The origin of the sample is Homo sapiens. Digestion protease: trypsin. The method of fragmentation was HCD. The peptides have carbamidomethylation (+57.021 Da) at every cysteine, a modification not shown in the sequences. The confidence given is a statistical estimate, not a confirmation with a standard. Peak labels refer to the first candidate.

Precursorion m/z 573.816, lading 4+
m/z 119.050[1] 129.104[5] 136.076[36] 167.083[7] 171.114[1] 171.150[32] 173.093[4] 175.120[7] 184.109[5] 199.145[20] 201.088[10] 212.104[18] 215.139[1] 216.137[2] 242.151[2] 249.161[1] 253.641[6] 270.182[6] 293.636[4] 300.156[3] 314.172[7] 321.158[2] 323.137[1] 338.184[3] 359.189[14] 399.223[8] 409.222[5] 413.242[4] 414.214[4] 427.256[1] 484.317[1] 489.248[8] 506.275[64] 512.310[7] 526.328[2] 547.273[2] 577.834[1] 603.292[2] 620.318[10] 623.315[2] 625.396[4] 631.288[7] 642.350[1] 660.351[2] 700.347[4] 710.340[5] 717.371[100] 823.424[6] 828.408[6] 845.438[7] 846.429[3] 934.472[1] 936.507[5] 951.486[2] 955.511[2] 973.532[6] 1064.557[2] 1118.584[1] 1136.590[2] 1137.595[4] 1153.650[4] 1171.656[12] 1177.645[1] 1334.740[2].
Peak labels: y6+ = 717.37, y4+ = 506.28, immonium Y = 136.08, a2+ = 171.15, b2+ = 199.15, int. PN = 212.10, y6++ = 359.19, b11+ = 1171.66, y5+ = 620.32, int. AE = 201.09, y4-NH3+ = 489.25, b4+ = 399.22, y1+ = 175.12, int. AEI = 314.17, b5+ = 512.31, y7+ = 845.44, b3+ = 270.18, y7-NH3+ = 828.41, y4++ = 253.64, y3+ = 409.22, int. PN-CO = 184.11, y6-NH3+ = 700.35, b6+ = 625.40, b11-H2O+ = 1153.65, int. AE-CO = 173.09, int. VAEI = 413.24, y2+ = 338.18, int. VAE = 300.16, y2-NH3+ = 321.16, int. LQ = 242.15, y5-NH3+ = 603.29, int. SK = 216.14, int. VA = 171.11, a5+ = 484.32, int. AEIL = 427.26
Ranking: {"VVAEILSKTTEYLQPNPAYR": 0.99}
Modified residues: none
Elemental formula: C104H166N26O32
Calculated mass: 2291.2161 Da
Intensity explained: 84%
Bonds covered: 13 of 19
Source protein: Endophilin-A3 (SH3GL3, Q99963)
Protein's organism: Homo sapiens